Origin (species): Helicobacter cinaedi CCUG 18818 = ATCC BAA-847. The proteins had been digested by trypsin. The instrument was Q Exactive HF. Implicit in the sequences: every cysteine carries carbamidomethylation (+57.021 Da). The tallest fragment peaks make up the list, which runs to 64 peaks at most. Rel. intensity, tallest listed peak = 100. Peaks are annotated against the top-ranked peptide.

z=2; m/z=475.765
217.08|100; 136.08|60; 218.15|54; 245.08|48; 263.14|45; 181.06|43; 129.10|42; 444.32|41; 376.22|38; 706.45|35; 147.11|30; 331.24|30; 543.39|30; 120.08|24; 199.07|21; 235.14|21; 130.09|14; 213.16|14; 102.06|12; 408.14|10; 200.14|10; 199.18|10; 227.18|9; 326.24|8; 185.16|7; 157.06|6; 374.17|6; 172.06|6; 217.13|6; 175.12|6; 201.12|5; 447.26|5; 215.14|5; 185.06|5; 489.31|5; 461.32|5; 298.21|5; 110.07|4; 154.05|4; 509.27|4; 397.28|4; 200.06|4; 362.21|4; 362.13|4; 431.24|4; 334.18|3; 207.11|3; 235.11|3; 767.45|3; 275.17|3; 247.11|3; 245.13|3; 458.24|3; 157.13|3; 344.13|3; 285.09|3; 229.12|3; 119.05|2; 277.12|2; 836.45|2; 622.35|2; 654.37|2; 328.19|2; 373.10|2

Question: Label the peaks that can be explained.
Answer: {"147.11": "y(1) +K", "218.15": "y(2) +A", "331.24": "y(3) +I", "444.32": "y(4) +L", "543.39": "y(5) +V", "706.45": "y(6) +Y", "245.08": "b(2) +DE", "408.14": "b(3) +Y", "129.10": "y(1)-H2O", "130.09": "y(1)-NH3", "200.14": "y(2)-H2O", "201.12": "y(2)-NH3", "217.08": "a(2)", "185.16": "internal VL-CO", "199.18": "internal LI-CO", "213.16": "internal VL", "227.18": "internal LI", "235.14": "internal YV-CO", "263.14": "internal YV", "298.21": "internal LIA", "326.24": "internal VLI", "376.22": "internal YVL", "397.28": "internal VLIA", "489.31": "internal YVLI", "102.06": "imm. E", "136.08": "imm. Y"}

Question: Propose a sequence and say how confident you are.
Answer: DEYVLIAK
ID confidence: confident

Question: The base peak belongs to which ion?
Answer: m/z: 217.08 | Ion: a(2) | Description: the first 2 residues (DE), charge 1+, minus CO